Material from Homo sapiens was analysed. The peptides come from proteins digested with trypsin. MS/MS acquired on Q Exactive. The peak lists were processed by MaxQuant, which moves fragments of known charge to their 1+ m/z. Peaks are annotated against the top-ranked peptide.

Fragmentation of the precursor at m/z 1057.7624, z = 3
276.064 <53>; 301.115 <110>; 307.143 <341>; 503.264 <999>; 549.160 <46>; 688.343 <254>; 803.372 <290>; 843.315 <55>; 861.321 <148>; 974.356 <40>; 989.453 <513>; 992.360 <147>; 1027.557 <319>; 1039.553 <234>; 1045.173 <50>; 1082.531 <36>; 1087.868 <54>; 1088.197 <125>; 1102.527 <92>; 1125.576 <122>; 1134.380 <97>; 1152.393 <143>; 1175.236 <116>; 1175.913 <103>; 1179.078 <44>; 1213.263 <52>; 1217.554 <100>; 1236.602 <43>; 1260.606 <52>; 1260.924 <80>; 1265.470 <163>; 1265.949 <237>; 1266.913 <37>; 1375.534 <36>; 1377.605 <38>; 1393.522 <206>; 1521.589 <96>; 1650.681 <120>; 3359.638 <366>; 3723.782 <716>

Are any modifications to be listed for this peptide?
Yes (carbamidomethylation on C4, carbamidomethylation on C9, carbamidomethylation on C16 and carbamidomethylation on C25).

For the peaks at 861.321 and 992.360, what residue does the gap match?
Peak-to-peak difference 131.039; matches methionine (M), residue mass 131.040.

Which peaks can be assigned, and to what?
307.143,y2+ +C[Carbamidomethyl]K
503.264,y4+ +PV
688.343,y6+ +GQ
803.372,y7+ +D
989.453,y8+ +W
1102.527,y9+ +I
1217.554,y10+ +D
1377.605,y11+ +C[Carbamidomethyl]
1650.681,y14+ +GSE
861.321,b7+
992.360,b8+ +M
1152.393,b9+ +C[Carbamidomethyl]
1265.470,b10+ +L
1393.522,b11+ +Q
1521.589,b12+ +Q
843.315,b7-H2O+
974.356,b8-H2O+
1134.380,b9-H2O+
1375.534,b11-H2O+
276.064,internal-C[Carbamidomethyl]D
301.115,internal-DGQ

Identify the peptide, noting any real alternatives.
- EATC[Carbamidomethyl]DHFMC[Carbamidomethyl]LQQGSEC[Carbamidomethyl]DIWDGQPVC[Carbamidomethyl]K 0.99

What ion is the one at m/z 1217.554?
The annotation at m/z 1217.554 is y10+, which stands for the last 10 residues (DIWDGQPVCK), charge 1+.

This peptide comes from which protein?
WAP, Kazal, immunoglobulin, Kunitz and NTR domain-containing protein 2 (WFIKKN2, Q8TEU8), residues 108 to 133.

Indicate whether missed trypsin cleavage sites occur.
No site was missed.

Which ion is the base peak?
Ion: y4+. m/z: 503.264. Corresponds to the last 4 residues (PVCK), charge 1+.